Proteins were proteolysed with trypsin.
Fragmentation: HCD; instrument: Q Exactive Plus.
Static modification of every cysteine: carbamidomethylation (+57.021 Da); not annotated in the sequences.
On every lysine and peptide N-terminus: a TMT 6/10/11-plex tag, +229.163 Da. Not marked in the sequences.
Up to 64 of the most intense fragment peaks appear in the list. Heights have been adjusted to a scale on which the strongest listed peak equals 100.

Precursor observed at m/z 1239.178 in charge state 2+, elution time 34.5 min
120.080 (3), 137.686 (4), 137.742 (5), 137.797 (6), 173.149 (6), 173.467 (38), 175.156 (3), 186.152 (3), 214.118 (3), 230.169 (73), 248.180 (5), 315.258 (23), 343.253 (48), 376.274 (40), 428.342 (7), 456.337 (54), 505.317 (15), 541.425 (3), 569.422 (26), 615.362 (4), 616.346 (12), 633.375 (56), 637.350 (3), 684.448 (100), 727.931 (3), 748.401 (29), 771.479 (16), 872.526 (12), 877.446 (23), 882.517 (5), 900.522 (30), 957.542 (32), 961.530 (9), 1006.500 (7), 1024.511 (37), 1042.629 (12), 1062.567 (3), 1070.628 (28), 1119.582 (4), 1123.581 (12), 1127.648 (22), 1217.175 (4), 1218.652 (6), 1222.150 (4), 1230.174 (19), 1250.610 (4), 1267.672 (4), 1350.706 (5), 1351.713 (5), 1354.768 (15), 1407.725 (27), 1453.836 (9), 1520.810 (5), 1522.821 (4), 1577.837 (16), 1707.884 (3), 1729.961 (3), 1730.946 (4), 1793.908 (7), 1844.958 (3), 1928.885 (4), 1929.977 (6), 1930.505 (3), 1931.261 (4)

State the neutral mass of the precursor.
2476.341 Da, calculated as (m/z − 1.00728) × 2.

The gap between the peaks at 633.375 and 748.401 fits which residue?
A residue mass of 115.027, that of aspartate (D), matches the observed gap of 115.026.

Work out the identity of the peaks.
* 120.080 = imm(F)
* 214.118 = internal NV
* 230.169 = intact tag
* 315.258 = a1
* 343.253 = b1
* 376.274 = y1
* 428.342 = a2
* 456.337 = b2
* 505.317 = y2
* 541.425 = a3
* 569.422 = b3
* 615.362 = y3-18
* 616.346 = y3-17
* 633.375 = y3
* 684.448 = b4
* 748.401 = y4
* 771.479 = b5
* 872.526 = a6
* 877.446 = y5
* 882.517 = b6-18
* 900.522 = b6
* 957.542 = b7
* 1006.500 = y6-18
* 1024.511 = y6
* 1042.629 = a8
* 1070.628 = b8
* 1123.581 = y7
* 1127.648 = b9
* 1230.174 = precursor-18(2+)
* 1350.706 = y9
* 1351.713 = y9+i
* 1354.768 = b11
* 1407.725 = y10
* 1453.836 = b12
* 1520.810 = y11
* 1577.837 = y12
* 1729.961 = b14
* 1793.908 = y14

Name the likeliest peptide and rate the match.
LLLDSEGLGLNVFEDQEK
Match confidence: 0.99

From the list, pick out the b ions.
b1, b2, b3, b4, b5, b6, b7, b8, b9, b11, b12 and b14.

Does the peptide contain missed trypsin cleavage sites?
No.

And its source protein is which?
Prohibitin (CTHT_0057460, G0SCJ5, Chaetomium thermophilum), residues 290 to 307.

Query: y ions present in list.
y1, y2, y3, y4, y5, y6, y7, y9, y10, y11, y12 and y14.